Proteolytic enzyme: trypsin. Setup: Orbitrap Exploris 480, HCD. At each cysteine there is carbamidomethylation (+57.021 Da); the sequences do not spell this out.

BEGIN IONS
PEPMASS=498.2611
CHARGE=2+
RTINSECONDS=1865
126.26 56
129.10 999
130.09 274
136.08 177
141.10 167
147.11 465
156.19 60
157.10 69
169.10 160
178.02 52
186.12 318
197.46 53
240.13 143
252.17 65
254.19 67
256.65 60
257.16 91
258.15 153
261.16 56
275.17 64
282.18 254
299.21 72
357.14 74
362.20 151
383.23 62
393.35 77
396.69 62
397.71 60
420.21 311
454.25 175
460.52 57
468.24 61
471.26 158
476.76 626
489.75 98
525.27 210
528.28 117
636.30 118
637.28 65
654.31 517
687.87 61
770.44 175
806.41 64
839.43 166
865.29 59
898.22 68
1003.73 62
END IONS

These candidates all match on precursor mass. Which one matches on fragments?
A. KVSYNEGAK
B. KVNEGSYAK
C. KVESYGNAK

KVNEGSYAK, listed as B.

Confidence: high, 98%
Fragment assignments:
y(1)+	147.11
y(4)+	468.24
y(5)+	525.27
y(6)+	654.31
b(4)+	471.26
b(5)+	528.28
y(1)-H2O+	129.10
y(1)-NH3+	130.09
y(6)-H2O+	636.30
y(6)-NH3+	637.28
parent-NH3++	489.75
immonium Y	136.08